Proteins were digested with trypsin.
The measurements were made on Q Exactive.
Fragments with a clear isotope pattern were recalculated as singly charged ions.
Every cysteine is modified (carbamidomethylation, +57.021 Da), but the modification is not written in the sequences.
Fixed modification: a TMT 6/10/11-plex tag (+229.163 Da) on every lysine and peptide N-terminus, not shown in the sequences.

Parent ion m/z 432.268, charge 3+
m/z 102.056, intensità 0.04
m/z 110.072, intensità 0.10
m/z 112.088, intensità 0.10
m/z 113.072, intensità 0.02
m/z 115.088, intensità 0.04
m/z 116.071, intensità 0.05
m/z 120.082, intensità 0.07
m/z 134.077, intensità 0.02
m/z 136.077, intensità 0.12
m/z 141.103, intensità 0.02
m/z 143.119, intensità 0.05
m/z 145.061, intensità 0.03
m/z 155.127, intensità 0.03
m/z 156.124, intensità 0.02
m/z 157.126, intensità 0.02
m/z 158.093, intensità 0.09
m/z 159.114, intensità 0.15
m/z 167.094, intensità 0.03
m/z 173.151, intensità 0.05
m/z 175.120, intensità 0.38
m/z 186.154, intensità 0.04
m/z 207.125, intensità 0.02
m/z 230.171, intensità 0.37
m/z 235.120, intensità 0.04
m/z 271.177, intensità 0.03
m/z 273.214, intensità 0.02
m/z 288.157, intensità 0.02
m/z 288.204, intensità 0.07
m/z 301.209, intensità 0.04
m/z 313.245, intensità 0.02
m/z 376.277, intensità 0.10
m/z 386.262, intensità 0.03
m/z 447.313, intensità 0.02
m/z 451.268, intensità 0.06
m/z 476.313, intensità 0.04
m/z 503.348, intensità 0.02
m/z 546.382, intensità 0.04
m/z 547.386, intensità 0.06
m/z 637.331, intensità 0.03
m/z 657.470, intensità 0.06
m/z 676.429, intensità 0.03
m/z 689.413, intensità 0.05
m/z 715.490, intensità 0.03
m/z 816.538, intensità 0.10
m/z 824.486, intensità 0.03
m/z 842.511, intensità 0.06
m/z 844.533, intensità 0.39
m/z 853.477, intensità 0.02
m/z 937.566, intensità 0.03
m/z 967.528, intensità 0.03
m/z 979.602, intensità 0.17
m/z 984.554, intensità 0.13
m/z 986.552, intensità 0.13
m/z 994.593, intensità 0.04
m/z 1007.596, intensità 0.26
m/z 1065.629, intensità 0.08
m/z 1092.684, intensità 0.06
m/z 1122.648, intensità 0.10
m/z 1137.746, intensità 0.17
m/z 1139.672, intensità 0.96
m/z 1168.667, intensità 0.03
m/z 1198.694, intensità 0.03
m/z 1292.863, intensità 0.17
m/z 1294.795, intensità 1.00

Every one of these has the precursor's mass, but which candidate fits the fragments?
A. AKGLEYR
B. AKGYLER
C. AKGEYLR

(C)
Matched ions (b and y): 5 for A, 5 for B and 9 for C.

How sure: 99%
Ion assignments:
m/z 175.120: y1
m/z 288.204: y2
m/z 451.268: y3
m/z 637.331: y5
m/z 994.593: y6
m/z 301.209: b1
m/z 715.490: b3
m/z 844.533: b4
m/z 1007.596: b5
m/z 158.093: y1-NH3
m/z 271.177: y2-NH3
m/z 273.214: a1
m/z 816.538: a4
m/z 979.602: a5
m/z 1294.795: precursor
m/z 102.056: immonium E
m/z 112.088: immonium R-NH3
m/z 136.077: immonium Y
m/z 230.171: whole tag